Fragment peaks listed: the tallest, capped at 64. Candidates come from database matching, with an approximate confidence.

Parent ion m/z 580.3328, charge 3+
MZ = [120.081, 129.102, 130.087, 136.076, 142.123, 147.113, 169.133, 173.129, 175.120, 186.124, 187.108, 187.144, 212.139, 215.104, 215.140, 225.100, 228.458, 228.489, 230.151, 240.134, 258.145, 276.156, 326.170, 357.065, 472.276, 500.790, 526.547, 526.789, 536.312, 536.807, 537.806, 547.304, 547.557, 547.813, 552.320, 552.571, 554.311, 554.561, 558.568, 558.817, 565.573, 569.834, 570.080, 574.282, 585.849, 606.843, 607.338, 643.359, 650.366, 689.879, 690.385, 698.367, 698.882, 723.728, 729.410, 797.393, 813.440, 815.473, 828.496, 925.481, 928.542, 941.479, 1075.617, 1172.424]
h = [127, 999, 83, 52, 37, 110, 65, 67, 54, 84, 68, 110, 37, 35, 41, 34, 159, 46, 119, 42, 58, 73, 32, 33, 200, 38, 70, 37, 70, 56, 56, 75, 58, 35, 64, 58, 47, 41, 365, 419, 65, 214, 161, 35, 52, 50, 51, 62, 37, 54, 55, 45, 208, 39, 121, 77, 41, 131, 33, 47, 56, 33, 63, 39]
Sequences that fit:
1. LTKPSHFTNIKPVEK, probability 99%
Mods: none | Elemental formula: C80H131N21O22 | Intensity explained: 40% | Organism: Homo sapiens
Marked peaks:
120.081	imm(F)
129.102	y1-H2O+
130.087	y1-NH3+
147.113	y1+
187.144	a2+
215.140	b2+
258.145	y2-H2O+
276.156	y2+
326.170	internal PVE
472.276	y4+
606.843	y10++
650.366	y11++
689.879	y12-H2O++
690.385	y12-H2O++ iso1
698.882	y12++
813.440	y14++
928.542	y8+
1075.617	y9+

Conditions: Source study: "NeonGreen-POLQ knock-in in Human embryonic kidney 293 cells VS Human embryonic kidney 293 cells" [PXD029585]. In terms of species, the sample is from Homo sapiens. Sample details: strain: HEK-293T; material: nuclear extract; extract: mNeonGreen-Trap immunoprecipitation. Proteins were digested with trypsin. Instrument used: Orbitrap Exploris 480. Fragmentation used: HCD.